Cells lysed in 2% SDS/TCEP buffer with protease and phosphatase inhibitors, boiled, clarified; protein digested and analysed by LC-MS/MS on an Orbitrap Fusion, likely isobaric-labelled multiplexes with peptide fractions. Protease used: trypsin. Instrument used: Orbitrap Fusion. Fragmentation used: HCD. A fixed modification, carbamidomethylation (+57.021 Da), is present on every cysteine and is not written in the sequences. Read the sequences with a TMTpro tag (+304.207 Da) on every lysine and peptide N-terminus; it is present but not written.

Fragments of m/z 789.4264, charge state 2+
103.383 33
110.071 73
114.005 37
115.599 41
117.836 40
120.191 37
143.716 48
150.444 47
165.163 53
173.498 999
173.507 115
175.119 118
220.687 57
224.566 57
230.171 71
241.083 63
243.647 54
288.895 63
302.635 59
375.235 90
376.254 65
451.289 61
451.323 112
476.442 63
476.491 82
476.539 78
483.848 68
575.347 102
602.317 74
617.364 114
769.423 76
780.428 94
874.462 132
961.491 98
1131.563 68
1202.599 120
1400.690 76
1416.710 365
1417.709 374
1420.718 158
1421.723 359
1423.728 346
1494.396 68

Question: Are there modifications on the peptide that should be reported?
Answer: None.

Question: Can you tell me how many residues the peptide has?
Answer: It has 11 residues.

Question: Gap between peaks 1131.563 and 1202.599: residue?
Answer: Measured gap 71.036 versus residue mass 71.037: a match to alanine (A).

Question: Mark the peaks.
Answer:
| m/z | ion |
|---|---|
| 175.119 | y1 |
| 375.235 | y3 |
| 617.364 | y5 |
| 874.462 | y7 |
| 1131.563 | y9 |
| 1202.599 | y10 |
| 376.254 | b1 |
| 575.347 | b3 |
| 961.491 | b6 |
| 780.428 | parent-H2O^2 |

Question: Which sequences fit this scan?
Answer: AAQEQELESLR
Posterior probability: 99%

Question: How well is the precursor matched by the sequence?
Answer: That is an error of +0.1 ppm, since the calculated m/z is 789.4263.